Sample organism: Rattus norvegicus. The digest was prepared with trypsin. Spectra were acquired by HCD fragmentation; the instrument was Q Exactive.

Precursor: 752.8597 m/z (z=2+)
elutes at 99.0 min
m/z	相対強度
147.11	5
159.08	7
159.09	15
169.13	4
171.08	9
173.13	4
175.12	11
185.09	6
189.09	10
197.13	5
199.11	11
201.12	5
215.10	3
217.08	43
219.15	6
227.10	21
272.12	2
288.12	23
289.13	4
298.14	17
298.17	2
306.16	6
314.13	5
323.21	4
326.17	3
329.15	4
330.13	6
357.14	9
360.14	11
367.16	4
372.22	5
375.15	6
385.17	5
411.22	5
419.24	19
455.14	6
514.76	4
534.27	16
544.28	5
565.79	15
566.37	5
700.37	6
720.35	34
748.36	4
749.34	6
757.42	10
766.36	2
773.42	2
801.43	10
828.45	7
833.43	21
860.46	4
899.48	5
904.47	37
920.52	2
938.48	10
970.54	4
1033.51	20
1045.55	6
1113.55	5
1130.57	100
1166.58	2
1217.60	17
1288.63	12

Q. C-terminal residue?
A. R = arginine.

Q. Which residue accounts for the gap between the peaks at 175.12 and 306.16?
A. The observed gap, 131.04, agrees with the residue mass of methionine (M), 131.04.

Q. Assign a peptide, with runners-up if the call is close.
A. TDASPEALWDIMR (confidence 99%)

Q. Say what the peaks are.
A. 1130.57 is y9 | 217.08 is b2 | 904.47 is y7 | 720.35 is y5 | 288.12 is b3 | 833.43 is y6 | 227.10 is internal-PE | 1033.51 is y8 | 419.24 is y3 | 1217.60 is y10 | 298.14 is internal-PEA | 534.27 is y4 | 565.79 is y9(2+) | 159.09 is imm W | 1288.63 is y11 | 175.12 is y1 | 199.11 is internal-PE-28 | 189.09 is a2 | 357.14 is b4-18 | 159.08 is internal-AS | 306.16 is y2 | 185.09 is internal-SP | 375.15 is b4 | 314.13 is internal-SPE | 411.22 is internal-PEAL | 1113.55 is y9-17 | 385.17 is internal-ASPE | 289.13 is y2-17